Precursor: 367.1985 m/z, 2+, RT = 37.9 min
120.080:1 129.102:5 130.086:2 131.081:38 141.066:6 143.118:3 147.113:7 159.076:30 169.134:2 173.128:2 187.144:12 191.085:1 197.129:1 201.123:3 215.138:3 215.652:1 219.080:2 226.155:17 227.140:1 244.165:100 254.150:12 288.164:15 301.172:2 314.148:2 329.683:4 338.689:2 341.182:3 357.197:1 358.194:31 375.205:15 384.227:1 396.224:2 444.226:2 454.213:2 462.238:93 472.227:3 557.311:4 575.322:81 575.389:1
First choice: GTISMPK, 0.99
Modified residues: none
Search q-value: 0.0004
Observed mass: 732.382 Da
Marked peaks: y1-H2O+ = 129.10, y1-NH3+ = 130.09, a2+ = 131.08, b2-H2O+ = 141.07, y1+ = 147.11, b2+ = 159.08, IS-CO internal = 173.13, TI-CO internal = 187.14, SM-CO internal = 191.09, TI-H2O internal = 197.13, IS internal = 201.12, TI internal = 215.14, SM internal = 219.08, y2-H2O+ = 226.16, y2-NH3+ = 227.14, y2+ = 244.17, b3-H2O+ = 254.15, y5++ = 288.16, y6-H2O++ = 329.68, y6++ = 338.69, b4-H2O+ = 341.18, y3-H2O+ = 357.20, precursor-H2O++ = 358.19, y3+ = 375.21, y4-H2O+ = 444.23, y4+ = 462.24, b5-H2O+ = 472.23, y5-H2O+ = 557.31, y5+ = 575.32

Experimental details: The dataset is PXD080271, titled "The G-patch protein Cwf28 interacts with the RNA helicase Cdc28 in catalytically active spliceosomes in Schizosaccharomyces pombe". The material is from Schizosaccharomyces pombe. Experimental condition: strain: h- cwf28-TAP::KanMX4; genotype: Cwf28 C-terminally TAP-tagged; material: tandem affinity purification eluate from cells; treatment: bait: Cwf28-TAP; medium: YE + 5S, 32 °C; extract: tandem affinity purification, tryptic digest. The proteins had been digested by trypsin. Run on LTQ Orbitrap Elite, fragmented with HCD.